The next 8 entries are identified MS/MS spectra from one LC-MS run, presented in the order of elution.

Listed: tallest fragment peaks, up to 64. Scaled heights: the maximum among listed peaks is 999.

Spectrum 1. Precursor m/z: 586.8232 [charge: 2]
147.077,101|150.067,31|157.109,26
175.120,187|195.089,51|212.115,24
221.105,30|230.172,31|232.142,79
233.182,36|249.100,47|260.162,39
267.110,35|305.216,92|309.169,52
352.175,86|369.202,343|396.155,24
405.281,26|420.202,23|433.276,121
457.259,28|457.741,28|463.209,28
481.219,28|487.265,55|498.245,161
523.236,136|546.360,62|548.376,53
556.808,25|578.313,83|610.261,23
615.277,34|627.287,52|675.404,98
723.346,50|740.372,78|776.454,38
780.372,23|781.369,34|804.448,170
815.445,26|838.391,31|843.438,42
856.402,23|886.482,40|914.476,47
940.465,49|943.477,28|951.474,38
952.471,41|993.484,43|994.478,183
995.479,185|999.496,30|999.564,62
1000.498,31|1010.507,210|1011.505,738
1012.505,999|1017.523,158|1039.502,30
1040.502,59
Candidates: {"[TMTpro]-QIEEHGR": 0.99}
Ions assigned:
147.077,101 "?"|150.067,31 "?"|157.109,26 "y1-H2O"
175.120,187 "y1"|195.089,51 "?"|212.115,24 "?"
221.105,30 "?"|230.172,31 "?"|232.142,79 "y2"
233.182,36 "?"|249.100,47 "?"|260.162,39 "?"
267.110,35 "?"|305.216,92 "tag ion"|309.169,52 "?"
352.175,86 "y3-NH3"|369.202,343 "y3"|396.155,24 "internal EEH"
405.281,26 "a1"|420.202,23 "?"|433.276,121 "b1"
457.259,28 "?"|457.741,28 "?"|463.209,28 "?"
481.219,28 "y4-NH3"|487.265,55 "?"|498.245,161 "y4"
523.236,136 "?"|546.360,62 "b2"|548.376,53 "?"
556.808,25 "?"|578.313,83 "parent-NH3 2+"|610.261,23 "y5-NH3"
615.277,34 "?"|627.287,52 "y5"|675.404,98 "b3"
723.346,50 "y6-NH3"|740.372,78 "y6"|776.454,38 "a4"
780.372,23 "?"|781.369,34 "?"|804.448,170 "b4"
815.445,26 "?"|838.391,31 "?"|843.438,42 "?"
856.402,23 "?"|886.482,40 "?"|914.476,47 "?"
940.465,49 "?"|943.477,28 "?"|951.474,38 "?"
952.471,41 "?"|993.484,43 "?"|994.478,183 "?"
995.479,185 "?"|999.496,30 "?"|999.564,62 "?"
1000.498,31 "?"|1010.507,210 "?"|1011.505,738 "?"
1012.505,999 "?"|1017.523,158 "?"|1039.502,30 "?"
1040.502,59 "?"

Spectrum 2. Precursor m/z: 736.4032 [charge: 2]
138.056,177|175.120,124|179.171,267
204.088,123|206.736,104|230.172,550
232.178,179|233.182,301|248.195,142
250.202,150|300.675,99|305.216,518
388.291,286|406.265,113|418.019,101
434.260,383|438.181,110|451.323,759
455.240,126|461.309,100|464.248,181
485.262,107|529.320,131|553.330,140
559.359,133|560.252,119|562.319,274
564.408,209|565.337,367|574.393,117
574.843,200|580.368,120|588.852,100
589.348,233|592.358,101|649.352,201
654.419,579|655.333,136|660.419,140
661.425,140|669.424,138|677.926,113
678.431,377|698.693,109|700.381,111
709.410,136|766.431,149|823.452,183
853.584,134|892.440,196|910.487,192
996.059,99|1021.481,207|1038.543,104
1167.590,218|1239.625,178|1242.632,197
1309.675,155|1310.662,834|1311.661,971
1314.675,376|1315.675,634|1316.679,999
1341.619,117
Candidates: {"[TMTpro]-EQSGGEEK[TMTpro]": 0.99}
Ions assigned:
138.056,177 "?"|175.120,124 "?"|179.171,267 "?"
204.088,123 "?"|206.736,104 "?"|230.172,550 "?"
232.178,179 "?"|233.182,301 "?"|248.195,142 "?"
250.202,150 "?"|300.675,99 "?"|305.216,518 "tag ion"
388.291,286 "?"|406.265,113 "a1"|418.019,101 "?"
434.260,383 "b1"|438.181,110 "?"|451.323,759 "y1"
455.240,126 "?"|461.309,100 "?"|464.248,181 "?"
485.262,107 "?"|529.320,131 "?"|553.330,140 "?"
559.359,133 "?"|560.252,119 "?"|562.319,274 "b2"
564.408,209 "?"|565.337,367 "?"|574.393,117 "?"
574.843,200 "?"|580.368,120 "y2"|588.852,100 "?"
589.348,233 "?"|592.358,101 "?"|649.352,201 "b3"
654.419,579 "?"|655.333,136 "?"|660.419,140 "?"
661.425,140 "?"|669.424,138 "?"|677.926,113 "?"
678.431,377 "?"|698.693,109 "?"|700.381,111 "?"
709.410,136 "y3"|766.431,149 "y4"|823.452,183 "y5"
853.584,134 "?"|892.440,196 "b6"|910.487,192 "y6"
996.059,99 "?"|1021.481,207 "b7"|1038.543,104 "y7"
1167.590,218 "?"|1239.625,178 "?"|1242.632,197 "?"
1309.675,155 "?"|1310.662,834 "?"|1311.661,971 "?"
1314.675,376 "?"|1315.675,634 "?"|1316.679,999 "?"
1341.619,117 "?"

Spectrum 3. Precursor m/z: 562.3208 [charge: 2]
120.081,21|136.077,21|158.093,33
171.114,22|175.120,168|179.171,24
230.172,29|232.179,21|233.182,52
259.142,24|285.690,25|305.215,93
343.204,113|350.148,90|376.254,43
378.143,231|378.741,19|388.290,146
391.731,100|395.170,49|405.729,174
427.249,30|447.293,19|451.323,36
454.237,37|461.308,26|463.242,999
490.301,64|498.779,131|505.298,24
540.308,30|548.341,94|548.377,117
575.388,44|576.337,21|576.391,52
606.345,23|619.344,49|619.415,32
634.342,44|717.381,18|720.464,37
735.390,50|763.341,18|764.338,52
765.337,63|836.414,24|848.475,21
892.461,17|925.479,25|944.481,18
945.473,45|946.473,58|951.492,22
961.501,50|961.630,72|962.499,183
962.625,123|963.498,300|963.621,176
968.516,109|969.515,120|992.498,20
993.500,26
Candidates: {"[TMTpro]-AEETLTR": 0.90}
Ions assigned:
120.081,21 "?"|136.077,21 "?"|158.093,33 "y1-NH3"
171.114,22 "?"|175.120,168 "y1"|179.171,24 "?"
230.172,29 "?"|232.179,21 "?"|233.182,52 "?"
259.142,24 "y2-NH3"|285.690,25 "?"|305.215,93 "tag ion"
343.204,113 "?"|350.148,90 "?"|376.254,43 "b1"
378.143,231 "?"|378.741,19 "?"|388.290,146 "?"
391.731,100 "?"|395.170,49 "?"|405.729,174 "?"
427.249,30 "?"|447.293,19 "?"|451.323,36 "?"
454.237,37 "?"|461.308,26 "?"|463.242,999 "?"
490.301,64 "y4"|498.779,131 "?"|505.298,24 "b2"
540.308,30 "?"|548.341,94 "?"|548.377,117 "?"
575.388,44 "?"|576.337,21 "?"|576.391,52 "?"
606.345,23 "a3"|619.344,49 "y5"|619.415,32 "?"
634.342,44 "b3"|717.381,18 "b4-H2O"|720.464,37 "?"
735.390,50 "b4"|763.341,18 "?"|764.338,52 "?"
765.337,63 "?"|836.414,24 "?"|848.475,21 "b5"
892.461,17 "?"|925.479,25 "?"|944.481,18 "?"
945.473,45 "?"|946.473,58 "?"|951.492,22 "?"
961.501,50 "?"|961.630,72 "?"|962.499,183 "?"
962.625,123 "?"|963.498,300 "?"|963.621,176 "?"
968.516,109 "?"|969.515,120 "?"|992.498,20 "?"
993.500,26 "?"

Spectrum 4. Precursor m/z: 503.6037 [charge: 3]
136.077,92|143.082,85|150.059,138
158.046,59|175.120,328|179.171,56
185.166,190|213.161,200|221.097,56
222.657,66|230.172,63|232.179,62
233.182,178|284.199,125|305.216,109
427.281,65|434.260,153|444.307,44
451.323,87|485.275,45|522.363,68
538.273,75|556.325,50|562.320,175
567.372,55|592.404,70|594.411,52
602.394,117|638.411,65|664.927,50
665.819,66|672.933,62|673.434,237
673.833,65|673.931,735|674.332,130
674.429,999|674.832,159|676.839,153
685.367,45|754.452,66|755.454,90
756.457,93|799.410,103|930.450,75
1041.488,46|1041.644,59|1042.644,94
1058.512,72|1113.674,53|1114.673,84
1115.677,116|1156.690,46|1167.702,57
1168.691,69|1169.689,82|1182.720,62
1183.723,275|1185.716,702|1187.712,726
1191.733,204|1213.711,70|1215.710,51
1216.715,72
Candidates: {"[TMTpro]-EQMNEELRR": 0.90}
Ions assigned:
136.077,92 "?"|143.082,85 "?"|150.059,138 "?"
158.046,59 "?"|175.120,328 "y1"|179.171,56 "?"
185.166,190 "?"|213.161,200 "?"|221.097,56 "?"
222.657,66 "y3 2+"|230.172,63 "?"|232.179,62 "?"
233.182,178 "?"|284.199,125 "?"|305.216,109 "tag ion"
427.281,65 "y3-NH3"|434.260,153 "b1"|444.307,44 "y3"
451.323,87 "?"|485.275,45 "?"|522.363,68 "?"
538.273,75 "y8 2+"|556.325,50 "y4-NH3"|562.320,175 "b2"
567.372,55 "?"|592.404,70 "?"|594.411,52 "?"
602.394,117 "?"|638.411,65 "?"|664.927,50 "?"
665.819,66 "?"|672.933,62 "?"|673.434,237 "?"
673.833,65 "?"|673.931,735 "?"|674.332,130 "?"
674.429,999 "?"|674.832,159 "?"|676.839,153 "?"
685.367,45 "y5-NH3"|754.452,66 "?"|755.454,90 "?"
756.457,93 "?"|799.410,103 "y6-NH3"|930.450,75 "y7-NH3"
1041.488,46 "?"|1041.644,59 "?"|1042.644,94 "?"
1058.512,72 "y8-NH3"|1113.674,53 "?"|1114.673,84 "?"
1115.677,116 "?"|1156.690,46 "?"|1167.702,57 "?"
1168.691,69 "?"|1169.689,82 "?"|1182.720,62 "?"
1183.723,275 "?"|1185.716,702 "?"|1187.712,726 "?"
1191.733,204 "?"|1213.711,70 "?"|1215.710,51 "?"
1216.715,72 "?"

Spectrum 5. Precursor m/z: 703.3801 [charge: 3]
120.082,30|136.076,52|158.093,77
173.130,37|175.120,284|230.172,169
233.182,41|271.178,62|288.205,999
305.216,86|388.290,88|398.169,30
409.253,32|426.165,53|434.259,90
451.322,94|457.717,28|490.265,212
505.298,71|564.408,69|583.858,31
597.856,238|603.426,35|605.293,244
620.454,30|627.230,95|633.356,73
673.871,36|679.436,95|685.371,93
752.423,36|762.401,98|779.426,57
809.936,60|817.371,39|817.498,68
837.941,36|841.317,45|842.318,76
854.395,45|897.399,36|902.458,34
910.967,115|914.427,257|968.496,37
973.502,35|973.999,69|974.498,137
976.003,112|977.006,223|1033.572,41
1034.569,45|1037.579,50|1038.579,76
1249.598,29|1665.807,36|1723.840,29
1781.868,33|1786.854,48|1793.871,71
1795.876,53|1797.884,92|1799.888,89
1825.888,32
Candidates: {"[TMTpro]-EAQEK[TMTpro]PPDDSDLR": 0.99}
Ions assigned:
120.082,30 "?"|136.076,52 "?"|158.093,77 "y1-NH3"
173.130,37 "?"|175.120,284 "y1"|230.172,169 "?"
233.182,41 "?"|271.178,62 "y2-NH3"|288.205,999 "y2"
305.216,86 "tag ion"|388.290,88 "?"|398.169,30 "?"
409.253,32 "?"|426.165,53 "?"|434.259,90 "b1"
451.322,94 "?"|457.717,28 "y8 2+"|490.265,212 "y4"
505.298,71 "b2"|564.408,69 "?"|583.858,31 "?"
597.856,238 "b5 2+"|603.426,35 "?"|605.293,244 "y5"
620.454,30 "?"|627.230,95 "internal PPDDSD"|633.356,73 "b3"
673.871,36 "y9 2+"|679.436,95 "?"|685.371,93 "?"
752.423,36 "b8 2+"|762.401,98 "b4"|779.426,57 "?"
809.936,60 "b9 2+"|817.371,39 "y7"|817.498,68 "?"
837.941,36 "y12 2+"|841.317,45 "?"|842.318,76 "?"
854.395,45 "?"|897.399,36 "y8-NH3"|902.458,34 "b11-NH3 2+"
910.967,115 "b11 2+"|914.427,257 "y8"|968.496,37 "?"
973.502,35 "?"|973.999,69 "?"|974.498,137 "?"
976.003,112 "?"|977.006,223 "?"|1033.572,41 "?"
1034.569,45 "?"|1037.579,50 "?"|1038.579,76 "?"
1249.598,29 "?"|1665.807,36 "?"|1723.840,29 "?"
1781.868,33 "?"|1786.854,48 "?"|1793.871,71 "?"
1795.876,53 "?"|1797.884,92 "?"|1799.888,89 "?"
1825.888,32 "?"

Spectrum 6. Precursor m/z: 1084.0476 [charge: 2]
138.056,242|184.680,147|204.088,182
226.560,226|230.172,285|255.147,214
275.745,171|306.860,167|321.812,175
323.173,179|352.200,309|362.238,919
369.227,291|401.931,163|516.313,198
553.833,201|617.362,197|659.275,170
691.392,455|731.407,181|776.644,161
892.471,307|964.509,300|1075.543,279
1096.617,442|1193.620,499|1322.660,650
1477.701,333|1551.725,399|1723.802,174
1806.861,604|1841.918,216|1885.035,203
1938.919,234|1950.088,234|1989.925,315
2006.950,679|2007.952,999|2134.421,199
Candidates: {"[TMTpro]-GPGTGGDEASAAGGSPPQPPR": 0.90}
Ions assigned:
138.056,242 "?"|184.680,147 "?"|204.088,182 "?"
226.560,226 "?"|230.172,285 "?"|255.147,214 "y2-NH3"
275.745,171 "?"|306.860,167 "?"|321.812,175 "?"
323.173,179 "internal PPQ"|352.200,309 "y3-NH3"|362.238,919 "b1"
369.227,291 "y3"|401.931,163 "?"|516.313,198 "b3"
553.833,201 "?"|617.362,197 "b4"|659.275,170 "?"
691.392,455 "y6"|731.407,181 "b6"|776.644,161 "?"
892.471,307 "y9"|964.509,300 "?"|1075.543,279 "?"
1096.617,442 "?"|1193.620,499 "?"|1322.660,650 "?"
1477.701,333 "?"|1551.725,399 "?"|1723.802,174 "?"
1806.861,604 "?"|1841.918,216 "?"|1885.035,203 "?"
1938.919,234 "?"|1950.088,234 "?"|1989.925,315 "?"
2006.950,679 "?"|2007.952,999 "?"|2134.421,199 "?"

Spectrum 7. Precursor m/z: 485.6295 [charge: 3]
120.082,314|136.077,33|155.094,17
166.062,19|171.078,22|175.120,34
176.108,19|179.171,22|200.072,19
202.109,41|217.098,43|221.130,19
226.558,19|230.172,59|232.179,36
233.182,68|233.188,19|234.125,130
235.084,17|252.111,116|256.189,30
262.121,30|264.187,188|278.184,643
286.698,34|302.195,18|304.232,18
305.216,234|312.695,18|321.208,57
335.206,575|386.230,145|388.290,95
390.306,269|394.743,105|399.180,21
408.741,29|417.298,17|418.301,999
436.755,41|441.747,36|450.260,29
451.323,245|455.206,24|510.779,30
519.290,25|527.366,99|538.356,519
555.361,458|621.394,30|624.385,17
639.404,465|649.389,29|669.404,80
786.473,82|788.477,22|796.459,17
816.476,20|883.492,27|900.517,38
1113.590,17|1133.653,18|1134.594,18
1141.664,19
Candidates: {"[TMTpro]-IHNFTSK[TMTpro]": 0.99}
Ions assigned:
120.082,314 "F immonium"|136.077,33 "?"|155.094,17 "?"
166.062,19 "?"|171.078,22 "?"|175.120,34 "?"
176.108,19 "?"|179.171,22 "?"|200.072,19 "?"
202.109,41 "?"|217.098,43 "?"|221.130,19 "?"
226.558,19 "?"|230.172,59 "?"|232.179,36 "?"
233.182,68 "?"|233.188,19 "?"|234.125,130 "internal NF-CO"
235.084,17 "?"|252.111,116 "internal HN"|256.189,30 "?"
262.121,30 "internal NF"|264.187,188 "?"|278.184,643 "b2 2+"
286.698,34 "?"|302.195,18 "?"|304.232,18 "?"
305.216,234 "tag ion"|312.695,18 "?"|321.208,57 "?"
335.206,575 "b3 2+"|386.230,145 "?"|388.290,95 "?"
390.306,269 "a1"|394.743,105 "?"|399.180,21 "internal HNF"
408.741,29 "b4 2+"|417.298,17 "?"|418.301,999 "b1"
436.755,41 "?"|441.747,36 "?"|450.260,29 "b5-H2O 2+"
451.323,245 "y1"|455.206,24 "?"|510.779,30 "y6-NH3 2+"
519.290,25 "y6 2+"|527.366,99 "a2"|538.356,519 "y2"
555.361,458 "b2"|621.394,30 "y3-H2O"|624.385,17 "?"
639.404,465 "y3"|649.389,29 "?"|669.404,80 "b3"
786.473,82 "y4"|788.477,22 "a4"|796.459,17 "?"
816.476,20 "b4"|883.492,27 "y5-NH3"|900.517,38 "y5"
1113.590,17 "?"|1133.653,18 "?"|1134.594,18 "?"
1141.664,19 "?"

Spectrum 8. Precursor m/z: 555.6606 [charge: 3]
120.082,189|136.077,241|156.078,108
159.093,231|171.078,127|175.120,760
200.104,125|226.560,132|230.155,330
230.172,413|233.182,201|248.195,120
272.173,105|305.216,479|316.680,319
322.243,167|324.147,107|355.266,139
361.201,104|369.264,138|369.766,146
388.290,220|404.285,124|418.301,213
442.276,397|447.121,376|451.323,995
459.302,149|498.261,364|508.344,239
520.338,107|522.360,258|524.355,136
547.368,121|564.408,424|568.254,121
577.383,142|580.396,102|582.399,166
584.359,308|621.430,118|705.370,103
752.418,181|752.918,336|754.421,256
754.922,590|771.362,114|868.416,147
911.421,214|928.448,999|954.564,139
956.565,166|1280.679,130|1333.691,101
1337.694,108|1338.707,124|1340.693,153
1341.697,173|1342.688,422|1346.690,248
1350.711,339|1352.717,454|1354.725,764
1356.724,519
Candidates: {"[TMTpro]-K[TMTpro]PFGEHWR": 0.90}
Ions assigned:
120.082,189 "F immonium"|136.077,241 "?"|156.078,108 "?"
159.093,231 "W immonium"|171.078,127 "?"|175.120,760 "y1"
200.104,125 "?"|226.560,132 "?"|230.155,330 "?"
230.172,413 "?"|233.182,201 "?"|248.195,120 "?"
272.173,105 "?"|305.216,479 "tag ion"|316.680,319 "?"
322.243,167 "?"|324.147,107 "?"|355.266,139 "?"
361.201,104 "y2"|369.264,138 "b1 2+"|369.766,146 "?"
388.290,220 "?"|404.285,124 "?"|418.301,213 "?"
442.276,397 "?"|447.121,376 "?"|451.323,995 "?"
459.302,149 "?"|498.261,364 "y3"|508.344,239 "?"
520.338,107 "?"|522.360,258 "?"|524.355,136 "?"
547.368,121 "?"|564.408,424 "?"|568.254,121 "?"
577.383,142 "?"|580.396,102 "?"|582.399,166 "?"
584.359,308 "b5 2+"|621.430,118 "?"|705.370,103 "?"
752.418,181 "?"|752.918,336 "?"|754.421,256 "?"
754.922,590 "?"|771.362,114 "?"|868.416,147 "?"
911.421,214 "y7-NH3"|928.448,999 "y7"|954.564,139 "?"
956.565,166 "?"|1280.679,130 "?"|1333.691,101 "?"
1337.694,108 "?"|1338.707,124 "?"|1340.693,153 "?"
1341.697,173 "?"|1342.688,422 "?"|1346.690,248 "?"
1350.711,339 "?"|1352.717,454 "?"|1354.725,764 "?"
1356.724,519 "?"

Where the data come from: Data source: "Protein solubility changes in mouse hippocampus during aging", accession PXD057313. Organism(s): Mus musculus. The sample: run type: fraction series; material: hippocampus; fraction: 20. The proteins had been digested by trypsin. The measurements used Orbitrap Exploris 480 as the mass spectrometer and HCD for fragmentation.